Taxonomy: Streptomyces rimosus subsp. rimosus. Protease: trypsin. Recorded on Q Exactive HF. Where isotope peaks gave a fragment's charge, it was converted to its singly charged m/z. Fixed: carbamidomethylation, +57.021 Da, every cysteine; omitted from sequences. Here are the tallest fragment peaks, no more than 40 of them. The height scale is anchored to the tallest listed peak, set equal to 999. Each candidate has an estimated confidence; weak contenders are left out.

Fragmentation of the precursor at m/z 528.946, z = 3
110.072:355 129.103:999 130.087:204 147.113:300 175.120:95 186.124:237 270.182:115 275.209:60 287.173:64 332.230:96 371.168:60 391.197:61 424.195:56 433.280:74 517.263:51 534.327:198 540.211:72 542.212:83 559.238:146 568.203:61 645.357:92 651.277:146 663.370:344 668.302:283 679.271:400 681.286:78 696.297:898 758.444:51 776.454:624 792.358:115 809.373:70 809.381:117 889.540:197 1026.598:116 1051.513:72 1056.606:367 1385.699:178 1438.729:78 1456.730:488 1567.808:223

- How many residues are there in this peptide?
  It contains 14 residues.

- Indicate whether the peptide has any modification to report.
  None to report.

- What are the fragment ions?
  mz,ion
147.11,y1+
275.21,y2+
332.23,y3+
433.28,y4+
534.33,y5+
663.37,y6+
776.45,y7+
889.54,y8+
1026.60,y9+
1385.70,y12+
1456.73,y13+
559.24,b5+
696.30,b6+
809.38,b7+
1051.51,b9+
1438.73,b13+
129.10,y1-H2O+
130.09,y1-NH3+
645.36,y6-H2O+
758.44,y7-H2O+
542.21,b5-NH3+
679.27,b6-NH3+
792.36,b7-NH3+
287.17,a3+
668.30,a6+
186.12,internal GK
110.07,imm. H

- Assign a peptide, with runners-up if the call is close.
  KADEDHLLETTGKK [99%]